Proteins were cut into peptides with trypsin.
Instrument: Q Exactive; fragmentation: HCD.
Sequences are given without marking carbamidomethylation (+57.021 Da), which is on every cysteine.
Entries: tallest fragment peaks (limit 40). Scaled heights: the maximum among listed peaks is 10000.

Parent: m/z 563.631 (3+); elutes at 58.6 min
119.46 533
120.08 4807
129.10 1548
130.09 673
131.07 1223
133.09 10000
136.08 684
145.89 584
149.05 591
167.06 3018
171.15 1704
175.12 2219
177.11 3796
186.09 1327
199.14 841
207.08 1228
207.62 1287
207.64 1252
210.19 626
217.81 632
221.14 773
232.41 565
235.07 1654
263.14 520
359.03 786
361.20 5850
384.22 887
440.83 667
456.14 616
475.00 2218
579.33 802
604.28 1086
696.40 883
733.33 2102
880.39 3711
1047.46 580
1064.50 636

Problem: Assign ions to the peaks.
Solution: 120.08: immonium F; 171.15: a2; 175.12: y1; 199.14: b2; 361.20: y2; 384.22: b4; 604.28: y4; 696.40: b7; 733.33: y5; 880.39: y6; 1064.50: y8

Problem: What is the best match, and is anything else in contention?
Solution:
#1 VVGQIQAIFEQDWR: 99%

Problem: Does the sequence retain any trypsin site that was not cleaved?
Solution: Zero missed sites.

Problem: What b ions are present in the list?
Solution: b2, b4 and b7.

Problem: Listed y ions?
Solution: y1, y2, y4, y5, y6 and y8.